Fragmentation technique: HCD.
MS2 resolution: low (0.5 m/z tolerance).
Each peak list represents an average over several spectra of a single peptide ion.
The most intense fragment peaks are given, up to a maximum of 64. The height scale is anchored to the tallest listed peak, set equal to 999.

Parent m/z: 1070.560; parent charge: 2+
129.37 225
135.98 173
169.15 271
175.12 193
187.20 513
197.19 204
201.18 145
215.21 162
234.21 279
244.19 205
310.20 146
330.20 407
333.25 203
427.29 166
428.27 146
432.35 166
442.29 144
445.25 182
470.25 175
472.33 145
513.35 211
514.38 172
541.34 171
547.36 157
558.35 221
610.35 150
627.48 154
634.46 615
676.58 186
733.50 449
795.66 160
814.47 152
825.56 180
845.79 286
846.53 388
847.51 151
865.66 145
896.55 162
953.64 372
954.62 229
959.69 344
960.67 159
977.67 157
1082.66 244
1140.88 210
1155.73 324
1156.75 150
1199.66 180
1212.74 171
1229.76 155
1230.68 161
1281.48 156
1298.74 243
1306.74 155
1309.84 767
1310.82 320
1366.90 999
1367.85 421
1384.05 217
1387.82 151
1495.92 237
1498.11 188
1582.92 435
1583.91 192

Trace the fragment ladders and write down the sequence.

Precursor (2+) at m/z 1070.560: neutral mass 2139.105 Da.

y-ion series, C-terminus onward, starting at 19.018 (water plus a proton):
y2 234.21: +215.19 = tentatively K/Q + S, or N + T, order unknown
y3 333.25: +99.04 = V
y4 432.35: +99.10 = V
y5 547.36: +115.01 = D
y6 634.46: +87.10 = S
y7 733.50: +99.04 = V
y8 846.53: +113.03 = L/I
y9 959.69: +113.16 = L/I
y11 1155.73: +196.04 = tentatively P + V, order unknown
y12 1212.74: +57.01 = G
y13 1309.84: +97.10 = P
y14 1366.90: +57.06 = G
y15 1495.92: +129.02 = E
y16 1582.92: +87.00 = S
Subtract the last y ion from the whole peptide (MH+): 557.19 = an unread stretch

Here is the b series, read from the N-terminus and starting from a proton (1.007):
b? 558.35: +557.34 = an unread stretch
b? 1082.66: +524.31 = an unread stretch

The complement of y 1155.73 lies 97.27 from b 1082.66: P
The complement of y 959.69 lies 98.77 from b 1082.66: V

Partial sequence: [557.34]SEGPGPVLLVSDVV[215.19]. Mass does not tell L from I, so L stands for either.

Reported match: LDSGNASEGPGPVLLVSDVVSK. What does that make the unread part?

The gap of 557.34 is LDSGNA, calculated 557.245.
The gap of 215.19 is SK, calculated 215.127.
Peptide mass: 2139.106 Da (calculated).

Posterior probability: 99%
What each peak is: 1366.90 [y14], 1309.84 [y13], 634.46 [y6], 733.50 [y7], 1582.92 [y16], 1367.85 [y14 isotope], 846.53 [y8], 959.69 [y9], 1155.73 [y11], 1310.82 [y13 isotope], 234.21 [y2], 1082.66 [b12], 1495.92 [y15], 558.35 [b6], 333.25 [y3], 1583.91 [y16 isotope], 470.25 [b5-NH3], 541.34 [b6-NH3], 1212.74 [y12], 432.35 [y4], 960.67 [y9 isotope], 547.36 [y5], 627.48 [b7-H2O], 814.47 [b9-NH3], 847.51 [y8 isotope], 1156.75 [y11 isotope], 201.18 [a2]